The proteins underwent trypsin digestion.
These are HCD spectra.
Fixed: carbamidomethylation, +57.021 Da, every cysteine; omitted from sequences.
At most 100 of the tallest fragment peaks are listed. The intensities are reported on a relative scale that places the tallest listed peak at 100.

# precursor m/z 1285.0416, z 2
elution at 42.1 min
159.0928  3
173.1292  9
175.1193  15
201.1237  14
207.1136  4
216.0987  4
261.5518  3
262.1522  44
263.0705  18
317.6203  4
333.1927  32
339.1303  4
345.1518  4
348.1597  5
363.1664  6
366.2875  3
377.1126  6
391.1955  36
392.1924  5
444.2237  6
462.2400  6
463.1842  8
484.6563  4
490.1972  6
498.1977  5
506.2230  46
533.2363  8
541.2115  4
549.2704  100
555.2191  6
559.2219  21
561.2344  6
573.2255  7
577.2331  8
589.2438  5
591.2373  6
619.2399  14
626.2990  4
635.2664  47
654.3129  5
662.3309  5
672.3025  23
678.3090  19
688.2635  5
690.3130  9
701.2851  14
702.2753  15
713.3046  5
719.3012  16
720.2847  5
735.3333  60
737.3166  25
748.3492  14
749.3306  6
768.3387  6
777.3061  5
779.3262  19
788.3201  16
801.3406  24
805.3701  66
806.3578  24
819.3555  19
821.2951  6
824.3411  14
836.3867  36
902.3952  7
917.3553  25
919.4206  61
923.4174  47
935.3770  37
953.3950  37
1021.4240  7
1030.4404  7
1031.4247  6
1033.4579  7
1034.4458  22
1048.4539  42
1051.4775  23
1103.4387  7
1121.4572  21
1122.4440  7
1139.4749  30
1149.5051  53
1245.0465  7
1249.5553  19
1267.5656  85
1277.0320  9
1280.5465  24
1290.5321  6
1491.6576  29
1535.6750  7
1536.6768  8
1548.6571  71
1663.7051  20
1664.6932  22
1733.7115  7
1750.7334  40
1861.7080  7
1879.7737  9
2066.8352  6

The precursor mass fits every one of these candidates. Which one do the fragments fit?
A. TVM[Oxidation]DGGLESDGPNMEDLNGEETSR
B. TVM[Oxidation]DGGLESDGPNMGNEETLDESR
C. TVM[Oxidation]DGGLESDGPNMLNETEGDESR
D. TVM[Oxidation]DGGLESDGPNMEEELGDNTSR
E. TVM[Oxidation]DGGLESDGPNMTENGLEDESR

Answer: E
Match counts for b and y ions: 17 for A, 18 for B, 18 for C, 16 for D and 23 for E.

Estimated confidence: 99%
Assignments: 173.1292 = a2; 175.1193 = y1; 201.1237 = b2; 262.1522 = y2; 263.0705 = int(M[Oxidation]D); 348.1597 = b3; 377.1126 = int(M[Oxidation]DGG); 391.1955 = y3; 463.1842 = b4; 506.2230 = y4; 559.2219 = b6-H2O; 577.2331 = b6; 635.2664 = y5; 672.3025 = b7-H2O; 690.3130 = b7; 737.3166 = y13-H2O 2+; 748.3492 = y6; 801.3406 = b8-H2O; 805.3701 = y7; 819.3555 = b8; 902.3952 = y8-NH3; 919.4206 = y8; 1021.4240 = b10; 1030.4404 = y9-H2O; 1031.4247 = y9-NH3; 1048.4539 = y9; 1149.5051 = y10; 1280.5465 = y11; 1491.6576 = y13; 1548.6571 = y14; 1663.7051 = y15; 1733.7115 = y16-NH3; 1750.7334 = y16; 1879.7737 = y17